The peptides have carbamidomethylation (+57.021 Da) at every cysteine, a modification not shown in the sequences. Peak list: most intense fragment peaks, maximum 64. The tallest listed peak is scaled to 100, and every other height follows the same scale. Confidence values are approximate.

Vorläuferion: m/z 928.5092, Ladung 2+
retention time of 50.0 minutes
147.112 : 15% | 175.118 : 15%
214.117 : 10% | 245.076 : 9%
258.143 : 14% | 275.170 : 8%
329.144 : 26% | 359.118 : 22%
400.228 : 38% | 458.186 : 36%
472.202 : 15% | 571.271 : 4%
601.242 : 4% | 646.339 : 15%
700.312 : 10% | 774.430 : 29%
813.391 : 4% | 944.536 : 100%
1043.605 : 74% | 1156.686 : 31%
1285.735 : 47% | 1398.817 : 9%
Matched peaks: 147.11 y1 +K, 275.17 y2 +Q, 646.34 y5 +EEI, 774.43 y6 +K, 944.54 y8 +GI, 1043.61 y9 +V, 1156.69 y10 +I, 1285.74 y11 +E, 1398.82 y12 +I, 214.12 b2 +VN, 329.14 b3 +D, 458.19 b4 +E, 571.27 b5 +I, 700.31 b6 +E, 813.39 b7 +I, 258.14 y2-NH3, 245.08 internal-DE, 359.12 internal-NDE, 472.20 internal-NDEI
Ranked matches:
1. VNDEIEIVGIKEEIQK [99%]
Modified residues: none | Chemical formula: C81H138N20O29 | Calculated monoisotopic mass: 1854.9939 Da | Mass error: +5.4 ppm | Intensity explained: 89% | Precursor neutral mass: 1855.004 Da

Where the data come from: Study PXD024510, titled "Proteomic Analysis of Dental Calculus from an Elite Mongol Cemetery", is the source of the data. The sample: organism: Homo sapiens; material: dental calculus (archaeological); extract: SP3 protein extraction, trypsin digest. Digested with trypsin. Mass spectrometer: Q Exactive.